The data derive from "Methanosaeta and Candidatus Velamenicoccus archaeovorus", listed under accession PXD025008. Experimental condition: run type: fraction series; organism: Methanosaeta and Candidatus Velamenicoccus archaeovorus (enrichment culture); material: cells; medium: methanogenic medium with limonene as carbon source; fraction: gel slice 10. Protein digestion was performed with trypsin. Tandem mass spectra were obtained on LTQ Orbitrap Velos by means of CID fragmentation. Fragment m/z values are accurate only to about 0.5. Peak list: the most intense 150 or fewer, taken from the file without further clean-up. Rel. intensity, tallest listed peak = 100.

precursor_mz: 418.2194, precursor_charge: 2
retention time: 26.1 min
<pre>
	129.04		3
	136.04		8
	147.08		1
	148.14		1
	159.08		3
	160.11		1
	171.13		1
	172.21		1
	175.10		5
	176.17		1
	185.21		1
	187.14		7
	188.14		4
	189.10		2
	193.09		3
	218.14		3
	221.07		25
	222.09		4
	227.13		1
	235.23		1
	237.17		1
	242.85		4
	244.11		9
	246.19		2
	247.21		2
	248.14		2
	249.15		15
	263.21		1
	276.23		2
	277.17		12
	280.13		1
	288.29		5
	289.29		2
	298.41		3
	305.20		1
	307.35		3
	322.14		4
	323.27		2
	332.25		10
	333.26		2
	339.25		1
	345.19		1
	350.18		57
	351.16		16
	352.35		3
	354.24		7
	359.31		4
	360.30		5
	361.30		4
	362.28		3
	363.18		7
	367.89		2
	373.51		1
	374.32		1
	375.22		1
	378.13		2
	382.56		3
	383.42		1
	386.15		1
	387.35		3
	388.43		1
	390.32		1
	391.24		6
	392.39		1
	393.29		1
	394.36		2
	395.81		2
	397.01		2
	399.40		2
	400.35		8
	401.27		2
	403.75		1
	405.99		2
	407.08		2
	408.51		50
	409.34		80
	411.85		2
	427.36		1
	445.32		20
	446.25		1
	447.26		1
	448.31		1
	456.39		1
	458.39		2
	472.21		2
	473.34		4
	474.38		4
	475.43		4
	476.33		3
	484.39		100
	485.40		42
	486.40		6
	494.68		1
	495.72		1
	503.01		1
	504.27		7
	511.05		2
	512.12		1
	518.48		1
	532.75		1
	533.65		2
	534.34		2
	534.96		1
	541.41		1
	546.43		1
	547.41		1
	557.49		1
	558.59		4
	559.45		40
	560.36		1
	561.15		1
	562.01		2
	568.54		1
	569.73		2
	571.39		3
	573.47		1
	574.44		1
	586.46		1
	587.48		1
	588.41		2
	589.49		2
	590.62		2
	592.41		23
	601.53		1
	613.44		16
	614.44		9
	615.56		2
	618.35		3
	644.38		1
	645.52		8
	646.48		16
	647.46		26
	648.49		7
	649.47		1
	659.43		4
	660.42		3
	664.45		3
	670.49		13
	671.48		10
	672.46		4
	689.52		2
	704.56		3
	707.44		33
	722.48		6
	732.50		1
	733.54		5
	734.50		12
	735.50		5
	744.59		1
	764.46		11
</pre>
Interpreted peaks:
mz,ion
218.14,y2
332.25,y3
445.32,y4
592.41,y5
707.44,y6
764.46,y7
129.04,b2
244.11,b3
391.24,b4
504.27,b5
618.35,b6
409.34,precursor-H2O++
392.39,b4 isotope
446.25,y4 isotope
Candidate sequences:
1) AGDFLNAK | 0.99
Formula: C37H58N10O12; Theoretical neutral mass: 834.4236 Da; Precursor mass error: +0.8 ppm; Explained intensity: 22%; Bonds covered: 6 of 7; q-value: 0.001; Order taken from the database: A7-K8